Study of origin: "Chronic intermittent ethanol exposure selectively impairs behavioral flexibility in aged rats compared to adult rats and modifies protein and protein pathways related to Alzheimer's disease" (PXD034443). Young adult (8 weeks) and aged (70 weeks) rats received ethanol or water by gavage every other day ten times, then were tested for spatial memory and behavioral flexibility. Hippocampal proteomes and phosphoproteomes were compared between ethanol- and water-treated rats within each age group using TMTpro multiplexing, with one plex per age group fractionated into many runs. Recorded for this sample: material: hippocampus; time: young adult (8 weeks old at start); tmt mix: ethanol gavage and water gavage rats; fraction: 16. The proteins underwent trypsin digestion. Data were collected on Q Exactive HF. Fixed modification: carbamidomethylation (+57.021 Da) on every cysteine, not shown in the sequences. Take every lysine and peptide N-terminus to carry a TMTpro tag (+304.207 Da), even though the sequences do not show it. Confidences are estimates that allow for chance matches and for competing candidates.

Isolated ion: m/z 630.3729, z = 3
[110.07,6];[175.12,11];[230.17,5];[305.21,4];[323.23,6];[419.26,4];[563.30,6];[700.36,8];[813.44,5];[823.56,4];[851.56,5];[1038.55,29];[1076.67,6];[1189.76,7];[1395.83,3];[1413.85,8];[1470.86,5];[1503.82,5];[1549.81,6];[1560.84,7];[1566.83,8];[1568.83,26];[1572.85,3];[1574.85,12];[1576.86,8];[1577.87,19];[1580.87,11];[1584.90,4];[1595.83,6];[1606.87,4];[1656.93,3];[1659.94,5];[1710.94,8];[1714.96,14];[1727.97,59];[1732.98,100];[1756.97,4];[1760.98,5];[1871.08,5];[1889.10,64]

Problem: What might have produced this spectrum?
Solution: NKPQLHSMVAR (prob. 0.99)

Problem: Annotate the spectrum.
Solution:
- 110.07: immonium H
- 175.12: y(1)
- 305.21: cleaved tag
- 419.26: b(1)
- 563.30: y(5)
- 700.36: y(6)
- 813.44: y(7)
- 823.56: a(2)
- 851.56: b(2)
- 1038.55: y(9)
- 1076.67: b(4)
- 1189.76: b(5)
- 1395.83: b(7)-H2O
- 1413.85: b(7)
- 1470.86: y(10)
- 1889.10: precursor